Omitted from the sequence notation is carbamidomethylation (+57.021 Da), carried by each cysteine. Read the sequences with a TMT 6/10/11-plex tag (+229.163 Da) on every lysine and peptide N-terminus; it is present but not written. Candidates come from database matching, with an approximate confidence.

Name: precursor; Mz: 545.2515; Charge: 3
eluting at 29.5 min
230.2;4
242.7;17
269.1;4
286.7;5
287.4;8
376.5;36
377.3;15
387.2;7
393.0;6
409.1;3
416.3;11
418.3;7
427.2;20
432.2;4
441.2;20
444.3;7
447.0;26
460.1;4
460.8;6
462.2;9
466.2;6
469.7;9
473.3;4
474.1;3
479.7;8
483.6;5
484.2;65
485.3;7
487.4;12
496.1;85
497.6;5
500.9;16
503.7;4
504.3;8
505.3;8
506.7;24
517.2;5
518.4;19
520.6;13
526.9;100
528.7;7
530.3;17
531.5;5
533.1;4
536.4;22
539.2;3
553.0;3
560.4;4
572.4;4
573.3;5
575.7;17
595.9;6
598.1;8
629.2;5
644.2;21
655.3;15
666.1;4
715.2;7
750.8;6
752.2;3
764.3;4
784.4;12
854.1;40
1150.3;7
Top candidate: ADVEAS[+79.9663]PGNPPDR
How sure: firm, 99%
Other contenders: nothing close
Modifications: phosphorylation on S6 | Chemical formula: C62[13C]4H106N18[15N]O27P | Precursor mass error: -1.3 ppm | Explained intensity: 58% | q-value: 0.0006 | Protein: Transmembrane protein 51 (TMEM51, Q9NW97) | Position in protein: 177-189 | Organism: Homo sapiens | Precursor neutral mass: 1632.733 Da
Assigned peaks: 526.9 -> b9-H3PO4^2 | 496.1 -> y9^2 | 484.2 -> y4 | 376.5 -> y7^2 | 447.0 -> y9-H3PO4^2 | 644.2 -> b4 | 441.2 -> b7-H3PO4^2 | 242.7 -> y4^2 | 575.7 -> b9^2 or b10-H3PO4^2 | 655.3 -> y6 | 487.4 -> a3 or y9-NH3^2 | 784.4 -> b6-H3PO4 | 416.3 -> b2 | 469.7 -> b8-H3PO4^2 | 598.1 -> y5 | 485.3 -> y4+i | 1150.3 -> b9 | 387.2 -> y3 | 715.2 -> b5 | 466.2 -> y4-H2O | 460.1 -> y8^2 | 560.4 -> y10^2

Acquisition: The sample is from Homo sapiens. The sample: strain: HEK293T; material: cells; extract: phosphopeptide enrichment (Fe-NTA); fraction: 1. Protein cleavage by trypsin. Instrument: Orbitrap Fusion Lumos; fragmentation: CID. Low-resolution MS/MS; allow 0.5 m/z on fragment masses.